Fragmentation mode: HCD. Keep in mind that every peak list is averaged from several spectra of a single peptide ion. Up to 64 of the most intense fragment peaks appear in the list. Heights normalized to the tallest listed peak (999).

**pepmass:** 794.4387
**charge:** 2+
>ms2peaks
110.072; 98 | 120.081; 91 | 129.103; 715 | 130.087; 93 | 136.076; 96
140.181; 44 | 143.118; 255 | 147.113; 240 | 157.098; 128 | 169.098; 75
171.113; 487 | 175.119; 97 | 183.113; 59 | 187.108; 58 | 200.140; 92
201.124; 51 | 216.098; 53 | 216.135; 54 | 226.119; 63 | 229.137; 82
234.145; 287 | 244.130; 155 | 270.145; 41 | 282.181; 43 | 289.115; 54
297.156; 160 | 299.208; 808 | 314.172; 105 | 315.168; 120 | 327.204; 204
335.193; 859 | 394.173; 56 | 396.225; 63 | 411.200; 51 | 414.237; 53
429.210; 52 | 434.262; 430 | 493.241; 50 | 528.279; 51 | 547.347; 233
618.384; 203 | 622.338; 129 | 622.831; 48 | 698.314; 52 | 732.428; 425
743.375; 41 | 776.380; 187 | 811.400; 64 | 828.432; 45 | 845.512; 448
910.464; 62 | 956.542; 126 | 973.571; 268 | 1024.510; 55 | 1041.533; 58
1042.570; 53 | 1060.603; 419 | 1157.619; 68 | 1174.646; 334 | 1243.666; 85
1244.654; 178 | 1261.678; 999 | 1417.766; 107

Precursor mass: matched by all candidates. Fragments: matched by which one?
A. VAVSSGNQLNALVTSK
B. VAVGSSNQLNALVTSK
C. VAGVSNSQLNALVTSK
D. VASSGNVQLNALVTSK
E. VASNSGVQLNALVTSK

C.

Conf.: secure
Marked peaks:
- y1-H2O+, 129.103
- y1-NH3+, 130.087
- a2+, 143.118
- y1+, 147.113
- int GV, 157.098
- int VS-H2O, 169.098
- b2+, 171.113
- int VT-H2O, 183.113
- int VS, 187.108
- a3+, 200.140
- int VT, 201.124
- int SQ, 216.098
- y2-H2O+, 216.135
- int GVS-H2O, 226.119
- y2+, 234.145
- int GVS, 244.130
- int SNS, 289.115
- a4+, 299.208
- int AGVS, 315.168
- b4+, 327.204
- y3+, 335.193
- b5-H2O+, 396.225
- b5+, 414.237
- y4+, 434.262
- b6+, 528.279
- y5+, 547.347
- y6+, 618.384
- y12-H2O++, 622.338
- y12-NH3++, 622.831
- y7+, 732.428
- b8+, 743.375
- y8+, 845.512
- y9-NH3+, 956.542
- y9+, 973.571
- b11-NH3+, 1024.510
- b11+, 1041.533
- y10+, 1060.603
- y11-NH3+, 1157.619
- y11+, 1174.646
- y12-H2O+, 1243.666
- y12-NH3+, 1244.654
- y12+, 1261.678
- y14+, 1417.766